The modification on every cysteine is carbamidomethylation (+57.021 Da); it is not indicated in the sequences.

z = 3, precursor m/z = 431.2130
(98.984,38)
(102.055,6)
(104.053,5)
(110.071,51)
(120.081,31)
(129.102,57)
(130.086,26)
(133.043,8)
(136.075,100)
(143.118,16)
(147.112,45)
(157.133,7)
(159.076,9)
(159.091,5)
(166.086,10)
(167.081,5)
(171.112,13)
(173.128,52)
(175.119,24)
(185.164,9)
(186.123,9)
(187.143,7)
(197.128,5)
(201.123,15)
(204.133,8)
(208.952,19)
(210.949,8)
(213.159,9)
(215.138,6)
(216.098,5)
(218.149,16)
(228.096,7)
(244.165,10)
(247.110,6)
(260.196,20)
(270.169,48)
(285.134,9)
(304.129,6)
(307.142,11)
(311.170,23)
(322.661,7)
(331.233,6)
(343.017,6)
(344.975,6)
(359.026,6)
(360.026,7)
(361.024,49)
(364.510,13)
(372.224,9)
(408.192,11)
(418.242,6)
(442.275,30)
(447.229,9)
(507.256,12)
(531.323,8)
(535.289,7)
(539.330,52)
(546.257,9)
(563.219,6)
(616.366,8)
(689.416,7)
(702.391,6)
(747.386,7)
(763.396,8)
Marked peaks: 147.112 y1 +K | 307.142 y2 +C | 408.192 y3 +T | 507.256 y4 +V | 322.661 y5++ +H | 546.257 y8++ +HFY | 364.510 y8+++ | 201.123 b2 +SL | 129.102 y1-H2O | 130.086 y1-NH3 | 173.128 a2 | 110.071 imm(H) | 120.081 imm(F) | 133.043 imm(C(cam)) | 136.075 imm(Y)
Rank 1: SLHFYHVTCK
Match probability: 99%
Share of listed intensity explained: 42% | Bonds covered: 6 of 9 | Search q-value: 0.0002 | Measured neutral mass: 1290.617 Da

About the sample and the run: Enzyme: trypsin. MS instrument: Q Exactive HF-X | fragmentation: HCD.